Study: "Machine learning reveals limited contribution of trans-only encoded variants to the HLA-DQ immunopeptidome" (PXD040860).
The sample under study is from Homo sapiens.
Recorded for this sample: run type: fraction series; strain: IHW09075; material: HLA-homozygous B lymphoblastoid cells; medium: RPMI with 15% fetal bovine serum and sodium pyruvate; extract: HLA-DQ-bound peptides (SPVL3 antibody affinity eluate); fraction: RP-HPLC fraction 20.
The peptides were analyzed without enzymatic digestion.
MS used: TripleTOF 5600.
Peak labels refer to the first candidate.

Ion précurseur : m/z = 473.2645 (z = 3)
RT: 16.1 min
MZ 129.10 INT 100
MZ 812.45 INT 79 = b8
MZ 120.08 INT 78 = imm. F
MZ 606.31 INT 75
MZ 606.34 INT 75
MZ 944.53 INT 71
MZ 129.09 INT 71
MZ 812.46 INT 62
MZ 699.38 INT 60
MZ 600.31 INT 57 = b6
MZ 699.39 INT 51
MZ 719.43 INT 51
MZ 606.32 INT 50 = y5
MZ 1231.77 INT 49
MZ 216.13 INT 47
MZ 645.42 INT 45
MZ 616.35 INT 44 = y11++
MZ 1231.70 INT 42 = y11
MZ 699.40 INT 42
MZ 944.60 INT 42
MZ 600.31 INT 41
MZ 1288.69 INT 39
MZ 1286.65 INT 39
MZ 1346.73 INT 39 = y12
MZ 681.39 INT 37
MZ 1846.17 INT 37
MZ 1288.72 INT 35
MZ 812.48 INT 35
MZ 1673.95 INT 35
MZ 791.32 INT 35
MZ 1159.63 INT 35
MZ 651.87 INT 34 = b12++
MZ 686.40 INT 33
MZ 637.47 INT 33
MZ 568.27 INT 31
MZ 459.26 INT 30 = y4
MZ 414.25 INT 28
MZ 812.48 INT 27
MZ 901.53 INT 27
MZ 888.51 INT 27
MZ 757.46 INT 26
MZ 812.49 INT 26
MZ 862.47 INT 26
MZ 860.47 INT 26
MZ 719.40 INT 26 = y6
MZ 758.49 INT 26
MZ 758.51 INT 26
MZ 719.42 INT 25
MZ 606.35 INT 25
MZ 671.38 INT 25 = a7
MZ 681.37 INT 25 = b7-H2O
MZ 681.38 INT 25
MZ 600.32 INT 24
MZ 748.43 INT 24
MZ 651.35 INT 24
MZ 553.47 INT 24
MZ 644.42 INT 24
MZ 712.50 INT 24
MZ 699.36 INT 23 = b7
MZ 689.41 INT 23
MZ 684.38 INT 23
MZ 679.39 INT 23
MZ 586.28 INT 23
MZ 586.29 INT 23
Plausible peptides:
  ADDGKIVIFQSKP: 99%
Elemental formula: C64H104N16O20; Theoretical neutral mass: 1416.7613 Da; Precursor error: +7.3 ppm; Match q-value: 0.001; From protein: Transmembrane protein 59 (TMEM59, Q9BXS4); Residues: 172-184; Species: Homo sapiens; Precursor neutral mass: 1416.772 Da